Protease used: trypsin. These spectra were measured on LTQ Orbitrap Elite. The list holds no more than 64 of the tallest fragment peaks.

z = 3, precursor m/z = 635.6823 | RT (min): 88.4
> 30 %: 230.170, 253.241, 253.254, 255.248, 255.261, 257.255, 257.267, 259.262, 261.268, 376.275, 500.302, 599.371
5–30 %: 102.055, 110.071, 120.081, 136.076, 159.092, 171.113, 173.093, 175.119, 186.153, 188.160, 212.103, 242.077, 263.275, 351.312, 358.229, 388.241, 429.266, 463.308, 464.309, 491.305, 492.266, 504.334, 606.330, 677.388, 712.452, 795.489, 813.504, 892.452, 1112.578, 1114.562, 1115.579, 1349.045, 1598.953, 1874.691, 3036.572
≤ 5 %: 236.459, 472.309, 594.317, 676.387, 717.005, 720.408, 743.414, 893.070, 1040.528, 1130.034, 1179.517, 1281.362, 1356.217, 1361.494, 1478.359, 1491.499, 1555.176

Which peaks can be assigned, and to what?
376.275,y1
504.334,y3
720.408,y5
892.452,y7
358.229,b1
429.266,b2
500.302,b3
599.371,b4
712.452,b5
813.504,b6
795.489,b6-H2O
472.309,a3
102.055,imm. E
230.170,tag ion

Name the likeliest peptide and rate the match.
(+229.16)-QAAVITAEGDSEGAK(+229.16) [0.99]

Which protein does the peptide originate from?
Prohibitin (MGAL_10B041228, A0A8B6G5S6), residues 206 to 220 (shared; other genes: 1).